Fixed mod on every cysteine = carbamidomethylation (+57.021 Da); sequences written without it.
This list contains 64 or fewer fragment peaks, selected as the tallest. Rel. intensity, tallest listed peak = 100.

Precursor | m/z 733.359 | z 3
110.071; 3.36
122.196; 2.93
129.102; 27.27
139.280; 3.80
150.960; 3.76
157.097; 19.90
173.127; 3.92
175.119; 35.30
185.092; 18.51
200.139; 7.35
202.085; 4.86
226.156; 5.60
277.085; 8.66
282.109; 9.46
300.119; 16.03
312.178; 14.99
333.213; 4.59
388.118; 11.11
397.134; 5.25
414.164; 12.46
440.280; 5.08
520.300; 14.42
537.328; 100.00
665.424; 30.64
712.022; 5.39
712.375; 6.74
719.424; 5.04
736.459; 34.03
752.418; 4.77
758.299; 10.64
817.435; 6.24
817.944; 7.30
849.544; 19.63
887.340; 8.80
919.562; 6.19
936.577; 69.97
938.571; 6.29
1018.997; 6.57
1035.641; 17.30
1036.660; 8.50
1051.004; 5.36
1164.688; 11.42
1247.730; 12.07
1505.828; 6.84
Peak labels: 175.12 y1 +R, 312.18 y2 +H, 440.28 y3 +K, 537.33 y4 +P, 665.42 y5 +K, 333.21 y5^2+, 736.46 y6 +A, 849.54 y7 +L, 936.58 y8 +S, 1035.64 y9 +V, 1164.69 y10 +E, 1051.00 y19^2+, 185.09 b2 +PS, 300.12 b3 +D, 414.16 b4 +N, 758.30 b8, 887.34 b9 +E, 520.30 y4-NH3, 719.42 y6-NH3, 1247.73 y11-CH4SO, 712.38 y12-NH3^2+, 282.11 b3-H2O, 397.13 b4-NH3, 157.10 a2, 712.02 precursor-CH4SO^3+, 200.14 internal-AK, 226.16 internal-KP, 277.09 internal-EM[+15.9949], 110.07 H immonium
Possible sequences: {"PSDNSGAEEM[+15.9949]EVSLAKPKHR": "99%"}
PTMs: oxidation on M10
Chemical formula: C90H148N28O34S
Theoretical neutral mass: 2197.0433 Da
Matched intensity: 82%
Backbone bonds with an ion: 16 of 19
Protein: RAC-alpha serine/threonine-protein kinase (AKT1, P31749)
Location: 125-144
Species: Homo sapiens
Peptide ends: one end was not made by the enzyme
Order taken from the database: S5-E8

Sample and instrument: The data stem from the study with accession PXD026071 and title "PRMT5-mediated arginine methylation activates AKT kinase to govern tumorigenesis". Biological source: Homo sapiens. Sample details: strain: HEK293T; material: cells; genotype: HA-AKT1 overexpression; time: 48 h post transfection; extract: HA immunoprecipitation, AKT1 gel band. Digestion of the proteins employed trypsin. These are HCD spectra acquired on Orbitrap Fusion Lumos.